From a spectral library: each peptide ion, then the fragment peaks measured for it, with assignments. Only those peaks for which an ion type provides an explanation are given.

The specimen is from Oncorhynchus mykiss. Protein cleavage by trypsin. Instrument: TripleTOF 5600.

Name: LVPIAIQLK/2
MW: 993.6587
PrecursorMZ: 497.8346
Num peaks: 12
213.161 10 b2
260.195 9 y2
371.229 6 y3-NH3
388.256 9 y3
391.759 100 y7 2+
395.263 8 internal PIAI
426.274 9 internal IAIQ
501.335 9 y4
572.379 72 y5
636.410 6 internal PIAIQL
685.466 32 y6
782.509 72 y7
P(correct): 99%

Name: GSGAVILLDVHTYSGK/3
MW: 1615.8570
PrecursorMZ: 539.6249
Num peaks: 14
202.085 33 b3
291.167 20 y3
346.676 27 y6 2+
455.286 27 internal ILLD
533.618 33 precursor-H2O 3+
566.799 67 y10 2+
623.346 47 y11 2+
672.883 40 y12 2+
692.343 81 y6
736.906 33 y14 2+
906.417 76 y8
1001.522 26 y9-H2O
1019.517 100 y9
1132.610 75 y10
P(correct): 99%

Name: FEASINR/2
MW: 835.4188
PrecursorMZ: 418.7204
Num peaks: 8
201.125 9 internal SI
249.124 50 a2
277.121 41 b2
402.243 14 y3
489.281 21 y4
560.324 100 y5
671.351 6 y6-H2O
689.350 17 y6
P(correct): 90%